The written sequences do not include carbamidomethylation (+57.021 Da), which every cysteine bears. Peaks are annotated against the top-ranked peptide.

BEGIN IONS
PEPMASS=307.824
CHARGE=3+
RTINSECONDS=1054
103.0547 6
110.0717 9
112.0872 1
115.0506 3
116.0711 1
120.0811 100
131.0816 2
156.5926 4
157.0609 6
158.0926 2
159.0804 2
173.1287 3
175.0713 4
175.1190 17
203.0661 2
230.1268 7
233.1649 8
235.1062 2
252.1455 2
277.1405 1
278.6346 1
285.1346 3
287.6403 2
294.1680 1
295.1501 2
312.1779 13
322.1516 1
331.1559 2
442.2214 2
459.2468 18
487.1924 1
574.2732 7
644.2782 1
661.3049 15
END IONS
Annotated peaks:
m/z 110.0717: H immonium
m/z 112.0872: R-NH3 immonium
m/z 120.0811: F immonium
m/z 156.5926: y2++
m/z 158.0926: y1-NH3
m/z 175.0713: SD-CO internal
m/z 175.1190: y1
m/z 203.0661: SD internal
m/z 230.1268: y3++
m/z 233.1649: a2
m/z 278.6346: y4-H2O++
m/z 285.1346: FH internal
m/z 287.6403: y4++
m/z 294.1680: y2-H2O
m/z 295.1501: y2-NH3
m/z 312.1779: y2
m/z 322.1516: y5-H2O++
m/z 331.1559: y5++
m/z 442.2214: y3-NH3
m/z 459.2468: y3
m/z 487.1924: SDFH internal
m/z 574.2732: y4
m/z 644.2782: y5-NH3
m/z 661.3049: y5
Top hit: FISDFHR, very strong
Modifications: none; Theoretical neutral mass: 920.4505 Da; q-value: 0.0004; From protein: Ferrochelatase (hemH, A0A291IHD3); Neutral mass: 920.450 Da; Stretches of unproven order: F1-I2

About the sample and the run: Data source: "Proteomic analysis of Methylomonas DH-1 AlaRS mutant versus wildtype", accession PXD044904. Source organism: Methylomonas sp. Sample details: strain: DH-1; material: cells; medium: nitrate mineral salts medium with 20% methane. Digestion protease: trypsin. Fragmentation was carried out by HCD, with Q Exactive Plus as the instrument.